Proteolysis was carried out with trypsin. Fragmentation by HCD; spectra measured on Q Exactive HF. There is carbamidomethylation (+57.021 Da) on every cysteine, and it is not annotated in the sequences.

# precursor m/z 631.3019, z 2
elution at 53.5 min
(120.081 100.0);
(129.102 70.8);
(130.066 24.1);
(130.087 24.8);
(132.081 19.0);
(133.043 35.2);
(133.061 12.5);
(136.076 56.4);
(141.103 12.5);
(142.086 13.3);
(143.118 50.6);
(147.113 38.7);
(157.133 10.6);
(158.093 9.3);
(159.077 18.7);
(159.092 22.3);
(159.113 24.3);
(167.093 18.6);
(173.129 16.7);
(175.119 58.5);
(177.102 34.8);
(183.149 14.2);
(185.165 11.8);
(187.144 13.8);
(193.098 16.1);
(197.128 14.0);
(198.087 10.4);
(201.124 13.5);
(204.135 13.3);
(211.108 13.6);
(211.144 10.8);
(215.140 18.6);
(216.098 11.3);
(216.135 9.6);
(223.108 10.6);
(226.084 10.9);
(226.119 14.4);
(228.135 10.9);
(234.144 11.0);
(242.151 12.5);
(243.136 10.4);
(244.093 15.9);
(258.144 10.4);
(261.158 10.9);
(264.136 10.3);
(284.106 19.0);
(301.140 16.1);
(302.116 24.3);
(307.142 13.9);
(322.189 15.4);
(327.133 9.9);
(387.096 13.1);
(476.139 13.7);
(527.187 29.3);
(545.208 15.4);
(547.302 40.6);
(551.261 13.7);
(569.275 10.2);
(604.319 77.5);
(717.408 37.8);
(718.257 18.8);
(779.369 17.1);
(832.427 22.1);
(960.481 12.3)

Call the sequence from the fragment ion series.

Precursor m/z = 631.3019, charge = 2+, neutral mass = 1260.589 Da.

The y series is read from the C-terminus and starts from water plus a proton (19.018):
y1 175.119: +156.101 = R
y2 322.189: +147.070 = F
y? 547.302: +225.113 = maybe P + Q; order not shown
y? 604.319: +57.017 = G
y? 717.408: +113.089 = L/I
y? 832.427: +115.019 = D
y? 960.481: +128.054 = Q
Difference between MH+ and the last y ion: 301.12 = maybe D + W; order not shown

The b-ion series, read from the N-terminus, with a start of 1.007 (one proton):
b1 142.086: +141.079 = L/I with the terminal +27.99
b2 302.116: +160.030 = C(+57.02)
b4 545.208: +243.092 = maybe D + Q, or E + N, or G + W; order not shown

Putting the steps together: [Formyl]-LCQDLG[gap 225.113]FR. This is not a full sequence. Each L may be isoleucine.

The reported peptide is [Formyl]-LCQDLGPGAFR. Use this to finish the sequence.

PGA accounts for the 225.113 gap (calc. 225.111).
Its calculated mass is 1260.592 Da, and the precursor gives 1260.589.

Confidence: 0.90
Assignments:
175.12,y1
322.19,y2
547.30,y5
604.32,y6
717.41,y7
832.43,y8
960.48,y9
142.09,b1
302.12,b2
545.21,b4
158.09,y1-NH3
284.11,b2-H2O
527.19,b4-H2O
226.12,int PGA
120.08,imm F
133.04,imm C(cam)